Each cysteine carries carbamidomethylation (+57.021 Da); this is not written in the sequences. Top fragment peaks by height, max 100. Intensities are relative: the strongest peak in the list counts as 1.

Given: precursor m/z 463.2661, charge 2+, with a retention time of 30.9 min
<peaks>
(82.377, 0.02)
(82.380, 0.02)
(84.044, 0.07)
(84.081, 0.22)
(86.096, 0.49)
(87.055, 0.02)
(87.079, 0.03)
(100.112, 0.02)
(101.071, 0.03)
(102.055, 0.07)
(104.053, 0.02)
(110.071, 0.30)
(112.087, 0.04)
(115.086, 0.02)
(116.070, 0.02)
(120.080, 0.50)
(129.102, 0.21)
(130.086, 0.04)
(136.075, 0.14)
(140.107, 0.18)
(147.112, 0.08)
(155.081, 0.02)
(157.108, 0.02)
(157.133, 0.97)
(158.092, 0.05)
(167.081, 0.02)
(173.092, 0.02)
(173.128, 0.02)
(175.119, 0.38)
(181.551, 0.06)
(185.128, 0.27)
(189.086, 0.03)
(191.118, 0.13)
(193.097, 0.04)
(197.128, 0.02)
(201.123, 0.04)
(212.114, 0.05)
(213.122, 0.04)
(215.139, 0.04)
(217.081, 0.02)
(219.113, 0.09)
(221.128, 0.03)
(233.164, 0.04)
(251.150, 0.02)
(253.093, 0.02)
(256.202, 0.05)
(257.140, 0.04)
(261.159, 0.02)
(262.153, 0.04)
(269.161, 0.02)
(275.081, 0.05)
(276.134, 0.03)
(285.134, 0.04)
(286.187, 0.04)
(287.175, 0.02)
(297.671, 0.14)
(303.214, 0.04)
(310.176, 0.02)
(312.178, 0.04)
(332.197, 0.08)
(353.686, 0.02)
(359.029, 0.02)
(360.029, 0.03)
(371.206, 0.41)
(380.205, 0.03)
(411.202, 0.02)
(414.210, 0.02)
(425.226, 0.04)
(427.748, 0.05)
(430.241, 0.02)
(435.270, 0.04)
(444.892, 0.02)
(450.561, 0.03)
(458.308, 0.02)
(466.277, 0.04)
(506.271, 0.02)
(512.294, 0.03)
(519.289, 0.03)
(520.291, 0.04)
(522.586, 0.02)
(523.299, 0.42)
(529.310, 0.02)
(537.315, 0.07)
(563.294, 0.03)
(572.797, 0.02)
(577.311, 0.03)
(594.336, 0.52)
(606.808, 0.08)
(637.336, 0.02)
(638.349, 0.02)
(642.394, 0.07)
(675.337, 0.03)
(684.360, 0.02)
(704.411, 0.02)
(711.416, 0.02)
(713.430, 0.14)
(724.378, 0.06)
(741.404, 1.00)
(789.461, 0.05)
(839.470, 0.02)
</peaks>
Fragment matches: 175.12 y1 | 303.21 y2 | 466.28 y3 | 523.30 y4 | 262.15 y4++ | 594.34 y5 | 297.67 y5++ | 741.40 y6 | 371.21 y6++ | 427.75 y7++ | 185.13 b2 | 332.20 b3 | 157.11 y1-H2O | 158.09 y1-NH3 | 286.19 y2-NH3 | 506.27 y4-NH3 | 577.31 y5-NH3 | 724.38 y6-NH3 | 157.13 a2 | 191.12 int. FA-CO | 219.11 int. FA | 233.16 int. IF-CO | 261.16 int. IF | 276.13 int. FAG | 84.08 imm K-NH3 | 86.10 imm L/I | 112.09 imm R-NH3 | 120.08 imm F | 136.08 imm Y
Sequence: AIFAGYKR
Reliability: 0.99
PTMs: none
Theoretical neutral mass: 924.5181 Da
Error: -0.5 ppm
Explained intensity: 68%
Bond coverage: 7 of 7
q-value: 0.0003
Protein match: Large ribosomal subunit protein eL33 (RPL35A, P18077)
Position in protein: 9-16
Neutral mass: 924.518 Da

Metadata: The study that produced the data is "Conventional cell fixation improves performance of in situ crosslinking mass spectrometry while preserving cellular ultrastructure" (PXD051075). Species in the dataset: Escherichia coli and Homo sapiens. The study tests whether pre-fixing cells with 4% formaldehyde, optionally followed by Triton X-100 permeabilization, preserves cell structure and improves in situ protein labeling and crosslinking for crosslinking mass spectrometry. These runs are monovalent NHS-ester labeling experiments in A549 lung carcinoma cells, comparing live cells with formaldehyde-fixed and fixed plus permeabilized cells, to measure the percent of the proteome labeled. Sample conditions: strain: A549; material: cells; treatment: 4% formaldehyde fixation; dose: 1 mM labeling reagent; time: 30 min labeling; medium: Ham's F-12K with 10% FBS. Cleavage enzyme: trypsin. The spectra come from Orbitrap Eclipse, and fragmentation was by HCD.